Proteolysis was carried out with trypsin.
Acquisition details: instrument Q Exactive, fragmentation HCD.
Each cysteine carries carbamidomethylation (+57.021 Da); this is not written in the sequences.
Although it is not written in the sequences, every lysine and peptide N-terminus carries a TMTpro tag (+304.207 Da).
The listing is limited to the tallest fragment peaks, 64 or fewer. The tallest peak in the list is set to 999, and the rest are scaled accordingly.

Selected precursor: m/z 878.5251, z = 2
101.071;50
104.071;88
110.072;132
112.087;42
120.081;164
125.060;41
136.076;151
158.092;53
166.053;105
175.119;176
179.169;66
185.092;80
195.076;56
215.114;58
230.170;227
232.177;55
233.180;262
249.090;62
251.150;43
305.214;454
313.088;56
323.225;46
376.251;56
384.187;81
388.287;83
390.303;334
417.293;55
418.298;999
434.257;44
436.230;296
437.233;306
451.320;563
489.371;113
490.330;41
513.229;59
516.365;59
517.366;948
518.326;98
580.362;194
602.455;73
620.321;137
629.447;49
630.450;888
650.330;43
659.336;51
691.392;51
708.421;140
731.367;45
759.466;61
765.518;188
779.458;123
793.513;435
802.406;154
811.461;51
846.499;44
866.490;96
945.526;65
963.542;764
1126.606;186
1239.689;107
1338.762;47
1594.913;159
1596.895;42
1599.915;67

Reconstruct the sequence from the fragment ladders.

Converting the precursor at m/z 878.5251 (2+) to neutral mass gives 1755.036 Da.

y series, read from the C-terminus, beginning at water plus a proton (19.018):
y1 451.320: +432.302 = K(+304.21)
y2 580.362: +129.042 = E
y3 708.421: +128.059 = Q
y4 779.458: +71.037 = A
y5 866.490: +87.032 = S
y6 963.542: +97.052 = P
y7 1126.606: +163.064 = Y
y8 1239.689: +113.083 = L/I
y9 1338.762: +99.073 = V
From the last y ion to the intact peptide (MH+): 417.28 = L/I with the terminal +304.21

b series from the N-terminal end, starting value H+ (1.007):
b1 418.298: +417.291 = L/I with the terminal +304.21
b2 517.366: +99.068 = V
b3 630.450: +113.084 = L/I
b4 793.513: +163.063 = Y

It matches LVLYPSAQEK, which is 1755.043 Da by calculation. The ladders do not distinguish L from I.

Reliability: confident
Peak labels: 451.32 -> y1 | 580.36 -> y2 | 708.42 -> y3 | 779.46 -> y4 | 866.49 -> y5 | 963.54 -> y6 | 1126.61 -> y7 | 1239.69 -> y8 | 1338.76 -> y9 | 418.30 -> b1 | 517.37 -> b2 | 630.45 -> b3 | 793.51 -> b4 | 691.39 -> y3-NH3 | 945.53 -> y6-H2O | 390.30 -> a1 | 489.37 -> a2 | 602.46 -> a3 | 765.52 -> a4 | 185.09 -> internal PS | 384.19 -> internal PSAQ | 513.23 -> internal PSAQE | 101.07 -> imm Q | 136.08 -> imm Y | 305.21 -> cleaved tag